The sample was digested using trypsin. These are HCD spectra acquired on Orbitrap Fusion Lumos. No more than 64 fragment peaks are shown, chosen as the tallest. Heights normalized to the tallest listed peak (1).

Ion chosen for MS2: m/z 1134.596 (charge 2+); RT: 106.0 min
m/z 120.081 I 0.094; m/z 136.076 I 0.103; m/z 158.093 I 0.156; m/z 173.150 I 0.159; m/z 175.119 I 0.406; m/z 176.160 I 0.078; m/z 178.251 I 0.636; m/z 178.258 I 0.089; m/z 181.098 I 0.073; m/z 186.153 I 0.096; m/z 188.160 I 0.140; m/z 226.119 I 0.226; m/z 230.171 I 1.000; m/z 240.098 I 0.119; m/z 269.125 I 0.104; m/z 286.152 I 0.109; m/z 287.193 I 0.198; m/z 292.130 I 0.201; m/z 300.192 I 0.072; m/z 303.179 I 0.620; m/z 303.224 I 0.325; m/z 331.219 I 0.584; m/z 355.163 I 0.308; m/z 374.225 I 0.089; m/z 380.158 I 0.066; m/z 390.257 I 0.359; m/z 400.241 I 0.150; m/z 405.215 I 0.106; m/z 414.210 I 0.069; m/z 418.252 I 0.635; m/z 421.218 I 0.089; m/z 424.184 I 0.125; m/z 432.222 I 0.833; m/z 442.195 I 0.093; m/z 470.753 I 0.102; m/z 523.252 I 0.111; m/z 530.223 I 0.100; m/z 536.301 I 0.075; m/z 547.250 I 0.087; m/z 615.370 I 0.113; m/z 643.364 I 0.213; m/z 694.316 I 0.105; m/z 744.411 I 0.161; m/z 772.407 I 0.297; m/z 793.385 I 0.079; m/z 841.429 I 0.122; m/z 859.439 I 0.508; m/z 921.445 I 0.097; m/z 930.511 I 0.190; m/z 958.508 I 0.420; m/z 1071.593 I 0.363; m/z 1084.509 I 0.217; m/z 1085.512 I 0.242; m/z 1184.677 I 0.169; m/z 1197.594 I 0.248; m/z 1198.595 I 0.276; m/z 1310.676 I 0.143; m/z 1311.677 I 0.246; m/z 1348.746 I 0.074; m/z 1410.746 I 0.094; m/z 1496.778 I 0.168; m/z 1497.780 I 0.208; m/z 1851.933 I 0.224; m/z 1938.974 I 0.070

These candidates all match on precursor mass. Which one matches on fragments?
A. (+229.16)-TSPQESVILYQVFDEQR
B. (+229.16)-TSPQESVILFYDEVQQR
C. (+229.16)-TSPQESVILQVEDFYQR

Answer: A

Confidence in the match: almost certain
Ions assigned: 120.081: imm F; 136.076: imm Y; 158.093: y1-17; 175.119: y1; 226.119: int. PQ; 230.171: tag ion; 286.152: y2-17; 292.130: int. YQ; 300.192: int. SVI; 303.179: y2; 303.224: a1; 331.219: b1; 355.163: int. PQE; 390.257: a2; 400.241: b2-18; 405.215: int. LYQ; 414.210: y3-18; 418.252: b2; 432.222: y3; 442.195: int. SPQE; 530.223: y4-17; 547.250: y4; 615.370: a4; 643.364: b4; 694.316: y5; 744.411: a5; 772.407: b5; 793.385: y6; 841.429: b6-18; 859.439: b6; 921.445: y7; 930.511: a7; 958.508: b7; 1071.593: b8; 1084.509: y8; 1085.512: y8 iso1; 1184.677: b9; 1197.594: y9; 1198.595: y9 iso1; 1310.676: y10; 1496.778: y12; 1497.780: y12 iso1